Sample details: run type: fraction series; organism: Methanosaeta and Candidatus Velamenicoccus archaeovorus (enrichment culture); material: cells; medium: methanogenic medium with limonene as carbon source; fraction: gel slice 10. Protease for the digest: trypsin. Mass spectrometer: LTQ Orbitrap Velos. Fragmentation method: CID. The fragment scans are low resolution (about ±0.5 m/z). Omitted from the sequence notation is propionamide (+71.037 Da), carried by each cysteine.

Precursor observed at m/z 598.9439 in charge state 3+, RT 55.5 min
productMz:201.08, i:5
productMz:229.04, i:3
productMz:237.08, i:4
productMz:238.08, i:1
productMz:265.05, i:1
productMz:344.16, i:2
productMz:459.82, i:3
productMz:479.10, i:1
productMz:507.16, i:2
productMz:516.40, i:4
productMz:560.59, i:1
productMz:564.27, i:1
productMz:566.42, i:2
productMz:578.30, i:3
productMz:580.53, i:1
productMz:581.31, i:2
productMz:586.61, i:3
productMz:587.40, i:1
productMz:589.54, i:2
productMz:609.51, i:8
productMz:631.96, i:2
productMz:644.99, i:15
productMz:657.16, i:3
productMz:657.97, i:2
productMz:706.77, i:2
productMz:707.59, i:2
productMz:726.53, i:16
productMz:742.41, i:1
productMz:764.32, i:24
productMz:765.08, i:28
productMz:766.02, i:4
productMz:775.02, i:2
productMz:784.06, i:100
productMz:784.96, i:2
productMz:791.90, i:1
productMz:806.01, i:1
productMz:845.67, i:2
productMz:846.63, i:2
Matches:
1. DIDYAWITNHYNNR - confident, 99%
Modifications: none | Molecular formula: C80H111N23O25 | Precursor error: -1.3 ppm | Share of listed intensity explained: 71% | Backbone bonds with an ion: 6 of 13 | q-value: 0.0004 | Residues whose order the peaks leave open: D1-I2, T8-R14
Ions assigned:
201.08 → a2
229.04 → b2
344.16 → b3
459.82 → y7(2+)
507.16 → b4
516.40 → y8(2+)
578.30 → b5
609.51 → y9(2+)
644.99 → y10(2+)
726.53 → y11(2+)
764.32 → b6
775.02 → y12-18(2+)
784.06 → y12(2+)